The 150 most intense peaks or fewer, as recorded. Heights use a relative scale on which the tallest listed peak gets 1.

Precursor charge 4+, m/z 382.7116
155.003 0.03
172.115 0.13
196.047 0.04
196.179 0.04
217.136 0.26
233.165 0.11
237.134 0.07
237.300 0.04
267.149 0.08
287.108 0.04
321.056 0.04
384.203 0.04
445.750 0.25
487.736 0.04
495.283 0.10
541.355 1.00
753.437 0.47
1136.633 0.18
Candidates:
1. MLFFVHPDLRPR [0.90]
Modified residues: none
Calculated mass: 1526.8180 Da
Source protein: Casein kinase II subunit beta (kin-10, P28548)
Location: 165-176
Specificity: one end was not made by the enzyme
Order taken from the database: M1-F3, P7-D8, L9-R12
Identified fragments:
ion	m/z
a2	217.136
int. VH	237.134
int. FVH	384.203
y7^2	445.750
y8^2	495.283
y4	541.355
y6	753.437
y9	1136.633

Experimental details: Sampled organism(s): Caenorhabditis elegans. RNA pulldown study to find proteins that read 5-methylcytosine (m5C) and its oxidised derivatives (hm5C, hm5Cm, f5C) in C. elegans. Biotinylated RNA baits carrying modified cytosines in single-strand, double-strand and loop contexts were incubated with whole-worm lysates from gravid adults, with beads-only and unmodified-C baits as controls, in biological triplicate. Sample details: material: whole worm lysate, RNA bait pulldown; time: gravid adult; medium: NGM plates with E. coli HB101. Peptides were produced with trypsin as the protease. The data come from Q Exactive. Processing: isotope clusters collapsed and converted to charge 1; other peaks left as measured.